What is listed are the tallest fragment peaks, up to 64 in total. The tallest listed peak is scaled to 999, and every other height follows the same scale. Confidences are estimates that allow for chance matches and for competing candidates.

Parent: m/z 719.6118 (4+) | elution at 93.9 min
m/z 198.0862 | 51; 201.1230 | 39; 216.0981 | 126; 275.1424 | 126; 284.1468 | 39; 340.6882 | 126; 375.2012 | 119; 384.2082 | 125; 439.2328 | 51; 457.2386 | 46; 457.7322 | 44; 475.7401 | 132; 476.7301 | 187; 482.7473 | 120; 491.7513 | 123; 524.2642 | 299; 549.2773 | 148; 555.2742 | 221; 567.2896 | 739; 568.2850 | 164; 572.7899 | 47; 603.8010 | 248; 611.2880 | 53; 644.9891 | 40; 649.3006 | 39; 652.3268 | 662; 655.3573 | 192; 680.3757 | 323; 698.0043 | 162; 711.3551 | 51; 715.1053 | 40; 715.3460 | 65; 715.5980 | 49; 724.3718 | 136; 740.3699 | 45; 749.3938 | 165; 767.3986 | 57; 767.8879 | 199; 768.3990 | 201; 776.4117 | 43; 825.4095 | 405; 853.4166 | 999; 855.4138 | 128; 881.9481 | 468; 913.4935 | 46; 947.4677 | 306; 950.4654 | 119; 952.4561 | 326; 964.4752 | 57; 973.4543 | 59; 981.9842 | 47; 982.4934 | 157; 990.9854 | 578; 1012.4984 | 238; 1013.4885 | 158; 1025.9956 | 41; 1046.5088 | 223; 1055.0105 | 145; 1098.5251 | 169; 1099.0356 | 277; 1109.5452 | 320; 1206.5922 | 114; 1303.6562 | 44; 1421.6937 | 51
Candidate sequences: {"HSLTQISQSMLDLC[+57.0215]DEKLKEKEDK": "90%"}
Mods: carbamidomethylation on C14 | Calculated monoisotopic mass: 2874.4103 Da | Share of listed intensity explained: 52% | Measured neutral mass: 2874.418 Da
Peak annotations: 776.41 y6, 1421.69 y11, 711.36 y11^2, 767.89 y12^2, 825.41 y13^2, 881.95 y14^2, 947.47 y15^2, 990.99 y16^2, 1055.01 y17^2, 1098.53 y18^2, 439.23 b4, 567.29 b5, 284.15 b5^2, 680.38 b6, 340.69 b6^2, 767.40 b7, 384.21 b7^2, 982.49 b9, 491.75 b9^2, 981.98 y16-H2O^2, 1046.51 y17-NH3^2, 549.28 b5-H2O, 275.14 b5-H2O^2, 749.39 b7-H2O, 375.20 b7-H2O^2, 964.48 b9-H2O, 482.75 b9-H2O^2, 715.11 parent-H2O^4, 715.35 parent-NH3^4, 198.09 int. SQ-H2O, 201.12 int. SL, 216.10 int. SQ, 457.24 int. QISQ, 715.60 parent-NH3^4 M+1, 1099.04 y18^2 M+1

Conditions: The biological material was derived from Homo sapiens. Conditions of this sample: strain: HEK293T; material: cells. The protein sample was treated with trypsin for digestion. The method of fragmentation was HCD.